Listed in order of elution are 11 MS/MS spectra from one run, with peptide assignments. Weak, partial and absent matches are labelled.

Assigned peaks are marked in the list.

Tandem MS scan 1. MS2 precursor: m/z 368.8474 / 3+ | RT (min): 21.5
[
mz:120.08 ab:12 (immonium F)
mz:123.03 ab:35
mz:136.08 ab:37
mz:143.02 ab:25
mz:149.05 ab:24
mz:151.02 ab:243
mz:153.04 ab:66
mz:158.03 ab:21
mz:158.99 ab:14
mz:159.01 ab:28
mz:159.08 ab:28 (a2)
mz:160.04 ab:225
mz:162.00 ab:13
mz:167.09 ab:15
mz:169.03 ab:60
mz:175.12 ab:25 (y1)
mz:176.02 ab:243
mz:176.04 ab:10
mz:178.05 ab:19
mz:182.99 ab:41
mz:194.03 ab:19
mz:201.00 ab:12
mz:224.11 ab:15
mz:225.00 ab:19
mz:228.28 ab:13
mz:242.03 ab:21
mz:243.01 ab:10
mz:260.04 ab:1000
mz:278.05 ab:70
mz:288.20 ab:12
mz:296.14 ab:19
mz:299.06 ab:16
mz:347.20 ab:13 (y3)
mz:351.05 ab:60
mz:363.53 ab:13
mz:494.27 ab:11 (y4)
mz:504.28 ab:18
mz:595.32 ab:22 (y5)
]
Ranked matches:
  DAQGHTFATR at M+1 | favoured
Measured neutral mass: 1103.520 Da (M+1 peak)

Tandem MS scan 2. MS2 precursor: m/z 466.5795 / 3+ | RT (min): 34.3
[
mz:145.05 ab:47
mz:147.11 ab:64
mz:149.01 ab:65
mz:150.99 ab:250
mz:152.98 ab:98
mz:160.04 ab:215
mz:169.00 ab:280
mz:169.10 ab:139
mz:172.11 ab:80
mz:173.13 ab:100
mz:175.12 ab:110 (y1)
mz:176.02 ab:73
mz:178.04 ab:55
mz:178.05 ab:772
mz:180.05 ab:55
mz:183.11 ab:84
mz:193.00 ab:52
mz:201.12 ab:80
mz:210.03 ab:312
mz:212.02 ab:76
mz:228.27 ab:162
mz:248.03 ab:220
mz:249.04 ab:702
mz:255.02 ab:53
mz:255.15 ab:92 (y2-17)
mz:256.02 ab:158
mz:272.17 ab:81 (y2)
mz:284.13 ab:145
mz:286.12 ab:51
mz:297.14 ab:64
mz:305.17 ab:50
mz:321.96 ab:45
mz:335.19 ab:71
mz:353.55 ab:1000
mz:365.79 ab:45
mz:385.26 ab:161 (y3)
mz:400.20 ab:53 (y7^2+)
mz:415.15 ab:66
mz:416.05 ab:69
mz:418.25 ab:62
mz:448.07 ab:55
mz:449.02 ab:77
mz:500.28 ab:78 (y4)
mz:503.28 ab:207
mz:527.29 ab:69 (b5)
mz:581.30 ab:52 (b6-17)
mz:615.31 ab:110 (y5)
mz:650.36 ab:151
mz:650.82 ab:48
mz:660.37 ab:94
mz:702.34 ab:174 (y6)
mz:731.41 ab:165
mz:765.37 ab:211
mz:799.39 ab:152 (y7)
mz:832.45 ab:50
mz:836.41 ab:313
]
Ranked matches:
  KINNGAPSDDLPR at M+1 | probable
Bonds covered: 8 of 12 | Measured neutral mass: 1396.717 Da (M+1 peak)

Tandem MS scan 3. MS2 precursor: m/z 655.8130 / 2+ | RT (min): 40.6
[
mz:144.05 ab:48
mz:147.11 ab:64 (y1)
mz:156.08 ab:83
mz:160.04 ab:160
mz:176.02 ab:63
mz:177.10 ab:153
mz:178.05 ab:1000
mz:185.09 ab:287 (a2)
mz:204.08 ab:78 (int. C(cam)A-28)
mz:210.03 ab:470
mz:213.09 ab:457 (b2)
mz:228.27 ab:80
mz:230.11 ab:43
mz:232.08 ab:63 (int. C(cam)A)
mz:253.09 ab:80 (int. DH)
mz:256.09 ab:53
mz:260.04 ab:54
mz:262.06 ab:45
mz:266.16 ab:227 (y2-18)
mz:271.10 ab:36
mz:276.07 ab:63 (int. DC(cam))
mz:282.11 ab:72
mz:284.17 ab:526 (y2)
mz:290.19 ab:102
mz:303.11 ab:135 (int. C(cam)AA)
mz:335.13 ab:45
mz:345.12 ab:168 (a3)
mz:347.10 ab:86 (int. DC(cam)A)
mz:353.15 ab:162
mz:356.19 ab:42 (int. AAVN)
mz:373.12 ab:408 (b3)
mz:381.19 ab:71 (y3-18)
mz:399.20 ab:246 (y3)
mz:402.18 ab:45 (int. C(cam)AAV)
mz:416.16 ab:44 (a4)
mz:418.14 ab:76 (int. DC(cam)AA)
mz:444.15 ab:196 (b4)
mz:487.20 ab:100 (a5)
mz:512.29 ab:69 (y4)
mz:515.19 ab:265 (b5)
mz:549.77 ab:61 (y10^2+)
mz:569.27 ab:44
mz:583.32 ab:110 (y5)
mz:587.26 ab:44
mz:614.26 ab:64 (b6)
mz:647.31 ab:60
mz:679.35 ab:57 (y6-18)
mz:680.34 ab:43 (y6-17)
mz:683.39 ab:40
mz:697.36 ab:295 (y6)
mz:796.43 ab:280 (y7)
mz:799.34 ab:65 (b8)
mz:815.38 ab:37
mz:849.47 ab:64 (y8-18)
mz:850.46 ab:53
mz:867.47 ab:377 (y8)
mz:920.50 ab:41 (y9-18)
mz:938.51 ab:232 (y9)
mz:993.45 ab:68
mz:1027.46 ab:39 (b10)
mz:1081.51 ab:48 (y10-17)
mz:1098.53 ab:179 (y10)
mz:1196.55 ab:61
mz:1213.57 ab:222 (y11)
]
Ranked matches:
  PDC(cam)AAVNAIDHK | secure
Bonds covered: 11 of 11 | Measured neutral mass: 1309.611 Da

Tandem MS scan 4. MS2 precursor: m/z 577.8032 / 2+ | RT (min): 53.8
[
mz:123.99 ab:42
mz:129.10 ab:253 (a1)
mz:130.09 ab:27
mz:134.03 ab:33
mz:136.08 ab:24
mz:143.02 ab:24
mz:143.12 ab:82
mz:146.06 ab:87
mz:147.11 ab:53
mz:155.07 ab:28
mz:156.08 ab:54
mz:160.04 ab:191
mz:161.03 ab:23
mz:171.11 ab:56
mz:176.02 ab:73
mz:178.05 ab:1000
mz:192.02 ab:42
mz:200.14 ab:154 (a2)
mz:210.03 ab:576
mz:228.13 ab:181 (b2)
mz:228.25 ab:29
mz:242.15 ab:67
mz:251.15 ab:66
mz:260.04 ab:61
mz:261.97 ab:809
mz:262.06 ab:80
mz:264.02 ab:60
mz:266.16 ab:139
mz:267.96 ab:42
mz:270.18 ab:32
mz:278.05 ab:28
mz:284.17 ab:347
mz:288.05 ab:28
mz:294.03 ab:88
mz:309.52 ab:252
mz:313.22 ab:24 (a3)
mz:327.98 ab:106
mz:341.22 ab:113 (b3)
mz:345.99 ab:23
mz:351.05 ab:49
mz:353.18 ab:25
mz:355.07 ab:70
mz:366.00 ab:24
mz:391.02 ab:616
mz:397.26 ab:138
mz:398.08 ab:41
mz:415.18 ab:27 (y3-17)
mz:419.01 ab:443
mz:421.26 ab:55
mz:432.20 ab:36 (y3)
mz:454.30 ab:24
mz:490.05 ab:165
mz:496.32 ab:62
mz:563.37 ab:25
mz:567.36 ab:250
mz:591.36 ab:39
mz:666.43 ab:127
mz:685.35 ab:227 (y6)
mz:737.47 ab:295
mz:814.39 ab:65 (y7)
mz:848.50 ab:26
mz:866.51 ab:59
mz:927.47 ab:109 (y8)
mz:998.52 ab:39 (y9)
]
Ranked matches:
  (cam)-VAIEPGVPC(cam)R | uncertain
Measured neutral mass: 1153.592 Da

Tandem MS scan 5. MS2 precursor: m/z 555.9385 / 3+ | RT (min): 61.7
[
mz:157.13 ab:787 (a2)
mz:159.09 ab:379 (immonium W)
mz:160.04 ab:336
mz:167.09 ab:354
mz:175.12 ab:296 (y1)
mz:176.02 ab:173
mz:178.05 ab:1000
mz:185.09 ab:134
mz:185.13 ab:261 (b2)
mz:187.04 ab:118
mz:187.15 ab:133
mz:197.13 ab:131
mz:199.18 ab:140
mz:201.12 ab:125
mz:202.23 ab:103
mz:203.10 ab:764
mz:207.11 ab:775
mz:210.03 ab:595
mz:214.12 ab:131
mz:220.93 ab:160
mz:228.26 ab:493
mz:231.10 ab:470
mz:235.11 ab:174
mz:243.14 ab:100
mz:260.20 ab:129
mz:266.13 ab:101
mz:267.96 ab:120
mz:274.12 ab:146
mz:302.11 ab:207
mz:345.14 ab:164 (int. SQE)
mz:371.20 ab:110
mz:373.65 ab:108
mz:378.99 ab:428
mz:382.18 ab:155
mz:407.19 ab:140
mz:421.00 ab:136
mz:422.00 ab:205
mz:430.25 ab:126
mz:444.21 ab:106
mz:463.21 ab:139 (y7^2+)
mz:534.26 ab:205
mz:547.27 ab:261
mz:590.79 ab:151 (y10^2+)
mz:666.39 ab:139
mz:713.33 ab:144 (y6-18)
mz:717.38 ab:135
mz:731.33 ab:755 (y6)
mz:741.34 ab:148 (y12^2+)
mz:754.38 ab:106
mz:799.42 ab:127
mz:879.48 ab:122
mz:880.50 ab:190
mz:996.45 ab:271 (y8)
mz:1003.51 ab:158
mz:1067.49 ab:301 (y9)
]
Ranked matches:
  ALDWIAAH(cam)PSQEDR | favoured
Measured neutral mass: 1664.794 Da

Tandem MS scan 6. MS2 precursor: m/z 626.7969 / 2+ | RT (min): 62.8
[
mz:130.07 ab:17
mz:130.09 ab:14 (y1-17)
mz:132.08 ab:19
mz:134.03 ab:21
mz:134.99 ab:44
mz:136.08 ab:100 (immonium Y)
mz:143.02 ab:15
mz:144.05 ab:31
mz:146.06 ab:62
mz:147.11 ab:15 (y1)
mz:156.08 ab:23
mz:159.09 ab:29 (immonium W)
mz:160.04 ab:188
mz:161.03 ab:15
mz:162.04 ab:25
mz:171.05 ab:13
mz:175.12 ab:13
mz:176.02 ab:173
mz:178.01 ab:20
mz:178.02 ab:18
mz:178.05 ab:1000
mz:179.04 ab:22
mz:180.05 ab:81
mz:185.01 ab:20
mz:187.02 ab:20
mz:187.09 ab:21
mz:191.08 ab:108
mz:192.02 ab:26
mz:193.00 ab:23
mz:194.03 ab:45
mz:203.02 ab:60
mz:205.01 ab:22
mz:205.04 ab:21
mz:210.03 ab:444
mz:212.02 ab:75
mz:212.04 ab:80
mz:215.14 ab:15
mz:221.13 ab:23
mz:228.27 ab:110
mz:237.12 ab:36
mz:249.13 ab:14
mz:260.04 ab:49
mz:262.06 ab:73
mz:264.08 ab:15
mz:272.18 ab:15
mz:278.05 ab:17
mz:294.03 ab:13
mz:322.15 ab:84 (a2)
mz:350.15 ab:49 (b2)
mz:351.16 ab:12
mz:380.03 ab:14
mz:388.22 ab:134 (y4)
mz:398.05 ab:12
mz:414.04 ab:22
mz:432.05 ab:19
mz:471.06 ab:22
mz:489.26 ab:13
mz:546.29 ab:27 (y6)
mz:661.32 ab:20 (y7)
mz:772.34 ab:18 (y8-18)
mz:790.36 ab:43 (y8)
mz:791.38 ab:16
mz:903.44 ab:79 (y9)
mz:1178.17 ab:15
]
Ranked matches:
  YWLEN(deam)GTPGSK | probable
Bonds covered: 6 of 10 | Measured neutral mass: 1251.579 Da

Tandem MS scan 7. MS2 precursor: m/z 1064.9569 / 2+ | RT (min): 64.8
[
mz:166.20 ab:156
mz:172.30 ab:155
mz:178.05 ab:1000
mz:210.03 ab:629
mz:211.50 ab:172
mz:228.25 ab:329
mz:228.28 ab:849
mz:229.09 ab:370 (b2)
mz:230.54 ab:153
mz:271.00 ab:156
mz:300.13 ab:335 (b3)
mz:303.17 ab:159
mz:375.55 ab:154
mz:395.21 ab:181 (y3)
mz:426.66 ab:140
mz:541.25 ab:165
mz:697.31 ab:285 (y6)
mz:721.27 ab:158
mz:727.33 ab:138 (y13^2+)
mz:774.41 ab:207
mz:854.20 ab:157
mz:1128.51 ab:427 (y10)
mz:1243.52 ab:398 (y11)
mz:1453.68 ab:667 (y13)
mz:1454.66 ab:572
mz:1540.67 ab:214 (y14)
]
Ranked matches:
  NNAQC(cam)SPIDGTC(cam)IC(cam)AAGYR at M+1 | probable
Bonds covered: 8 of 18 | Measured neutral mass: 2127.899 Da (M+1 peak)

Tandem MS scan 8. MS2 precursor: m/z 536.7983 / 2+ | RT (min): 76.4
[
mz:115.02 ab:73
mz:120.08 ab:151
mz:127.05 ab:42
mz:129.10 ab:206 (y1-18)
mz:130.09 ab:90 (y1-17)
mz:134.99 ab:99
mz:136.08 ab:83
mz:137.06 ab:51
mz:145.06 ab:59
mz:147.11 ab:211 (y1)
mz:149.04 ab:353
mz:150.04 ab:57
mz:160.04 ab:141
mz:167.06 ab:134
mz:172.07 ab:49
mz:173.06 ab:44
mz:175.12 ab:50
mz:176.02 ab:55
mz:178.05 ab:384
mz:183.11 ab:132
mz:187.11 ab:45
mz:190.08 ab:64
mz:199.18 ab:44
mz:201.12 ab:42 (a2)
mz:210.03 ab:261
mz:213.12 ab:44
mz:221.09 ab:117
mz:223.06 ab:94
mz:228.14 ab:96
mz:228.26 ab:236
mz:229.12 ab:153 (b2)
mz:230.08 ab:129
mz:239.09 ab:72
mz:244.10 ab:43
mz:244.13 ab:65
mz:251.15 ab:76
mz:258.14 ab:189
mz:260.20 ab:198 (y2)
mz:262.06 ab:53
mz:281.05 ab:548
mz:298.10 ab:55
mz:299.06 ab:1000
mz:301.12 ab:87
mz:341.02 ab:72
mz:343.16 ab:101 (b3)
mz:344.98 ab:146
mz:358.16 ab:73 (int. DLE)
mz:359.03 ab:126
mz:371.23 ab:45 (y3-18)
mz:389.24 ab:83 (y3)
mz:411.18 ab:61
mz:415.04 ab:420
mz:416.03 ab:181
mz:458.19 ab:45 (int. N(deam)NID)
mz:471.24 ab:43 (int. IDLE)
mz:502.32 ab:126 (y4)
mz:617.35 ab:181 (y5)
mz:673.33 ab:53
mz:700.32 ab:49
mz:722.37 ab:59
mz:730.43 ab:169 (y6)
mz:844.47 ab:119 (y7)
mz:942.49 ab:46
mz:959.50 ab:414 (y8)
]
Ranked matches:
  LN(deam)NIDLELK | secure
Bonds covered: 8 of 8 | Measured neutral mass: 1071.582 Da

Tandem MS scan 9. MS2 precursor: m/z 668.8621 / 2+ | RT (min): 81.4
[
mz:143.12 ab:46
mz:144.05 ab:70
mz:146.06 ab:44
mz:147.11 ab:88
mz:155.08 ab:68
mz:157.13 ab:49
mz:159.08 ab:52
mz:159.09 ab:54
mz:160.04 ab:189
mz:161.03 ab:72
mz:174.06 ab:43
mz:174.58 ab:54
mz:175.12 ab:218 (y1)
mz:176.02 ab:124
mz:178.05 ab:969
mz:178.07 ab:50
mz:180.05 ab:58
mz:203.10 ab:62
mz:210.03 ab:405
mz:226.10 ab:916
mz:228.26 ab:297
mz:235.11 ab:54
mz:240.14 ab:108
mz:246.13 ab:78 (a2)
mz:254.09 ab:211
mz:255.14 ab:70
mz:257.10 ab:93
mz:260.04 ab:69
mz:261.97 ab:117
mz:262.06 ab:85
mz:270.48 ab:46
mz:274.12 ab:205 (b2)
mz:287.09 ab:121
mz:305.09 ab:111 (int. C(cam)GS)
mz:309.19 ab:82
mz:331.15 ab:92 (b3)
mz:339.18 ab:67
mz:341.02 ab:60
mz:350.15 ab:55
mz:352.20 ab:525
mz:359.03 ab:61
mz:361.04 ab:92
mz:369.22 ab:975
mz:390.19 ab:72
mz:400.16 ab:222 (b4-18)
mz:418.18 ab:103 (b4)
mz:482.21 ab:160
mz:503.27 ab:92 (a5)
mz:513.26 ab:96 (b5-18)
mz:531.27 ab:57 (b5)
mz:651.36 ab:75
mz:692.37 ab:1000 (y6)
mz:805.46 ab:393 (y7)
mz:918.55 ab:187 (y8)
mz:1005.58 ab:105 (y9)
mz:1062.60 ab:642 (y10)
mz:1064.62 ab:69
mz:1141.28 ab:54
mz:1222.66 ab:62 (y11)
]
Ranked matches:
  LC(cam)GSIIPGVYTR at M+1 | secure
Bonds covered: 7 of 11 | Measured neutral mass: 1335.710 Da (M+1 peak)

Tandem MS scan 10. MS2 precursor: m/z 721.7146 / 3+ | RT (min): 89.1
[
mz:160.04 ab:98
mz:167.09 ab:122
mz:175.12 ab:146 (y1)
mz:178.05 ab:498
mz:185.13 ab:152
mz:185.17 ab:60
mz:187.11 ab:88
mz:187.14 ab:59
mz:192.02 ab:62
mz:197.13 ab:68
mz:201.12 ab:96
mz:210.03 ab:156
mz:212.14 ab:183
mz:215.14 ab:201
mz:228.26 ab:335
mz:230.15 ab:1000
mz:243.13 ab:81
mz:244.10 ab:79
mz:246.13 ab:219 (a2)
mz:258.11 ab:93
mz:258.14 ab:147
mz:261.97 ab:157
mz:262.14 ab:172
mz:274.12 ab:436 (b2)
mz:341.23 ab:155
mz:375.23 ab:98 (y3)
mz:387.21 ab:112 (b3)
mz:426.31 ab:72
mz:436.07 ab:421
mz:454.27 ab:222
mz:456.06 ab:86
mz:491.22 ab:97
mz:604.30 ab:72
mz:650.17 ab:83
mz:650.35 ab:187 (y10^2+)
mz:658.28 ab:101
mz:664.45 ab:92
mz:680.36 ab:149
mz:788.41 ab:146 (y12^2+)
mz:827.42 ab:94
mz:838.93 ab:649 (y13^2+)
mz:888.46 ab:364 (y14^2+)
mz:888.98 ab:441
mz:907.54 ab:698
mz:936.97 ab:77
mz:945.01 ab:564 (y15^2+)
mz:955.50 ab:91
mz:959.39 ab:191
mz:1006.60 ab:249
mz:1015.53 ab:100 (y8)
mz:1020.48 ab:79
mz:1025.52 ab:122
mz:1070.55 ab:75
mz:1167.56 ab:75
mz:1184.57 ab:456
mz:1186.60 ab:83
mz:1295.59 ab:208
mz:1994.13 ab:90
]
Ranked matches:
  LC(cam)LVTFEQRPWQQTSLR at M+1 | secure
Bonds covered: 8 of 16 | Measured neutral mass: 2162.122 Da (M+1 peak)

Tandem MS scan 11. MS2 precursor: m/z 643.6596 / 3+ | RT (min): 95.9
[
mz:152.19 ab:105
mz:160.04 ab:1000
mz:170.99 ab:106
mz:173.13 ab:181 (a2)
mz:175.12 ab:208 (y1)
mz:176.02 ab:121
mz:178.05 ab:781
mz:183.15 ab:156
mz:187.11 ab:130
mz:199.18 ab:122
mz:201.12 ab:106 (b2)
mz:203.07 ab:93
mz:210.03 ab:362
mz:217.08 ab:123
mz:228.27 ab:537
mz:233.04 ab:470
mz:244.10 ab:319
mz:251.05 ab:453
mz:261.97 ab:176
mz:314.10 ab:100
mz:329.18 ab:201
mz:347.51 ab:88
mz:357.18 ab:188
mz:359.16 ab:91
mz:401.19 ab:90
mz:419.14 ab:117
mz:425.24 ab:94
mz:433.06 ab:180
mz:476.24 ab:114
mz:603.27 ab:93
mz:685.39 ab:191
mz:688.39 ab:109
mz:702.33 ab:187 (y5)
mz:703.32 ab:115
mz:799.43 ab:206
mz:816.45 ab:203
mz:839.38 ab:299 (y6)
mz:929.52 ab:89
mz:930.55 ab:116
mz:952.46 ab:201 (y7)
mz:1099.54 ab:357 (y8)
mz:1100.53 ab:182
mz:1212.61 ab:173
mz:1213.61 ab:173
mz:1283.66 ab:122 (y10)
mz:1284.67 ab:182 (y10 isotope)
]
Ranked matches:
  ISDSELALFLHSNYYR at M+1 | secure
Bonds covered: 7 of 15 | Measured neutral mass: 1927.957 Da (M+1 peak)

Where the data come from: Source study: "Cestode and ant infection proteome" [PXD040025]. Biological source: Temnothorax nylanderi. Haemolymph in ammonium bicarbonate, reduced (DTT), alkylated (iodoacetamide), LysC/trypsin digested, C18 StageTip; nanoLC 50 cm C18, 90 min gradient, Orbitrap Exploris 480 Top20 DDA with HCD. The peptides come from proteins digested with trypsin. Fragmentation | HCD.